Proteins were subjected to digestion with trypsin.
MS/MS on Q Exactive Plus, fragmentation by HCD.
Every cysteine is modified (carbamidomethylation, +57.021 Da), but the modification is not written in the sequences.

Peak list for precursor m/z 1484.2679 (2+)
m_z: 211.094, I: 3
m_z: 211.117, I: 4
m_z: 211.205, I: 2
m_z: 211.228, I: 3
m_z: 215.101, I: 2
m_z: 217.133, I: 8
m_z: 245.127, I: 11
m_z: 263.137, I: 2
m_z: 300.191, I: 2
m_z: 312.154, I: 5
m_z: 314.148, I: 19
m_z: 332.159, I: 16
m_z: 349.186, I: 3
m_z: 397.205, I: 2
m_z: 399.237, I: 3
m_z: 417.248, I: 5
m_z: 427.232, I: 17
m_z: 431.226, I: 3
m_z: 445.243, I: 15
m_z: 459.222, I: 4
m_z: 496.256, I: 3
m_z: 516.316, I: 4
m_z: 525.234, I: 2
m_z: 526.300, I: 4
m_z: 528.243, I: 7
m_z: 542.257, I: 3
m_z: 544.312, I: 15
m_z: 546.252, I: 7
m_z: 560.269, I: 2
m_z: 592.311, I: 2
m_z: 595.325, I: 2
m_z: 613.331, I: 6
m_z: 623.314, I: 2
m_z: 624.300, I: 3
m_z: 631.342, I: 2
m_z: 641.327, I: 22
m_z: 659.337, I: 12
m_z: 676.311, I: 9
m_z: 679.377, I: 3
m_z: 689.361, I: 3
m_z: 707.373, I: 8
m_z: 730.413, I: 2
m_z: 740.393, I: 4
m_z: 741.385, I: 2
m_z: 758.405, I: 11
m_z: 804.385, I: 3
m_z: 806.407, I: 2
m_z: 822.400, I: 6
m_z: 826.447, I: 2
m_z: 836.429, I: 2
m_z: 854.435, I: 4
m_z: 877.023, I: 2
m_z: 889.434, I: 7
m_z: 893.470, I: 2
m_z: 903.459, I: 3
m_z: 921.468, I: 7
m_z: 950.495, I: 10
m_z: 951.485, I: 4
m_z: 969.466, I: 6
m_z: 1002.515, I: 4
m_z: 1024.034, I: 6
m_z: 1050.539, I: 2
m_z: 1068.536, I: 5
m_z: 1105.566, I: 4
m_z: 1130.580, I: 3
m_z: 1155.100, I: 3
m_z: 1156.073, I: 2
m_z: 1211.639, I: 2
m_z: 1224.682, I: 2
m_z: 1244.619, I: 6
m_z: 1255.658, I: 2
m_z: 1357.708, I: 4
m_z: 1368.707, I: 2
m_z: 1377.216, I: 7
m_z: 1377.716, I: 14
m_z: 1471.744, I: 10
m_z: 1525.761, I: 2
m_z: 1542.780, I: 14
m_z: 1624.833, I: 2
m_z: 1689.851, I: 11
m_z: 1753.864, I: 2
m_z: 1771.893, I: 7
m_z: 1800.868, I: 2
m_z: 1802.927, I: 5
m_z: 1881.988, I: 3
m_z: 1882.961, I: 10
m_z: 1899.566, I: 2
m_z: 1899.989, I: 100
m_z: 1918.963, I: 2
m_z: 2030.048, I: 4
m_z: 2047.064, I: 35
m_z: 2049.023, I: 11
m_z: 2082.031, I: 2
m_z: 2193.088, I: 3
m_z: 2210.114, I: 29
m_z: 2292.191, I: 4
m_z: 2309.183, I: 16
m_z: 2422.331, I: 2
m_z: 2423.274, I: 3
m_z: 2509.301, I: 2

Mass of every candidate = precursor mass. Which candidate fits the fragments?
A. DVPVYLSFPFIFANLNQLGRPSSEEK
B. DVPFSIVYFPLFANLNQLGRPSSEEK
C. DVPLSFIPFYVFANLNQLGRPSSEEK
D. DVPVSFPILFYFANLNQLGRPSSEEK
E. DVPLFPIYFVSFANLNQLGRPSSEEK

B.

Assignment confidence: 99%
Identified fragments:
676.311 y6
889.434 y8
1002.515 y9
1130.580 y10
1244.619 y11
1357.708 y12
1471.744 y13
1542.780 y14
1689.851 y15
1802.927 y16
1899.989 y17
950.495 y17 2+
2047.064 y18
1024.034 y18 2+
2210.114 y19
1105.566 y19 2+
2309.183 y20
1155.100 y20 2+
1211.639 y21 2+
2509.301 y22
1377.216 y24 2+
215.101 b2
312.154 b3
459.222 b4
546.252 b5
659.337 b6
758.405 b7
921.468 b8
1068.536 b9
2292.191 b20
1525.761 y14-NH3
836.429 y15-H2O 2+
1881.988 y17-H2O
1882.961 y17-NH3
2193.088 y19-NH3
1368.707 y24-NH3 2+
528.243 b5-H2O
641.327 b6-H2O
740.393 b7-H2O
903.459 b8-H2O
431.226 a4
631.342 a6
730.413 a7
893.470 a8
217.133 internal PF-CO
245.127 internal PF
263.137 internal VY
300.191 internal SIV
314.148 internal PFS-H2O
332.159 internal PFS
445.243 internal PFSI
544.312 internal PFSIV
707.373 internal PFSIVY
1377.716 y24 2+ isotope